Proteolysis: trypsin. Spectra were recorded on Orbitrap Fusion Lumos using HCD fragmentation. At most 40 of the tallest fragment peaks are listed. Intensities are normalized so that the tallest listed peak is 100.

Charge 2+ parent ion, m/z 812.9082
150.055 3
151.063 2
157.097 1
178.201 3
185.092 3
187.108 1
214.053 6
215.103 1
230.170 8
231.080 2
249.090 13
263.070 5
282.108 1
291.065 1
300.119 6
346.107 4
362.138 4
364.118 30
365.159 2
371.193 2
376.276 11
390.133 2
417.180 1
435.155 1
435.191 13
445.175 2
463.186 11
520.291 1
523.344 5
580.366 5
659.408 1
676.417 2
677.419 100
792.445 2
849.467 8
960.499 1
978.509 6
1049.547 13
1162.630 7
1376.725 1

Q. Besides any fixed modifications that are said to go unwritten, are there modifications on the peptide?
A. Reportable modification: yes; oxidation on M2 and a TMT 6/10/11-plex tag on K13.

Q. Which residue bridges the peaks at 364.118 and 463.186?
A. Observed difference: 99.068. Matching residue: valine (V). Residue mass: 99.068.

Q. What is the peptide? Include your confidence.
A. TM(+15.99)DVIAEGDPGFK(+229.16)
Match confidence: almost certain, 99%

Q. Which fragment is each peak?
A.
185.092 b2-CH4SO
187.108 internal DV-CO
215.103 internal DV
230.170 whole tag
231.080 b2-H2O
249.090 b2
263.070 internal M(+15.99)D
300.119 b3-CH4SO
346.107 b3-H2O
362.138 internal M(+15.99)DV
364.118 b3
371.193 internal IAEG
376.276 y1
417.180 internal DPGF
435.191 a4
445.175 b4-H2O
463.186 b4
523.344 y2
580.366 y3
659.408 y4-H2O
677.419 y4
792.445 y5
849.467 y6
960.499 y7-H2O
978.509 y7
1049.547 y8
1162.630 y9
1376.725 y11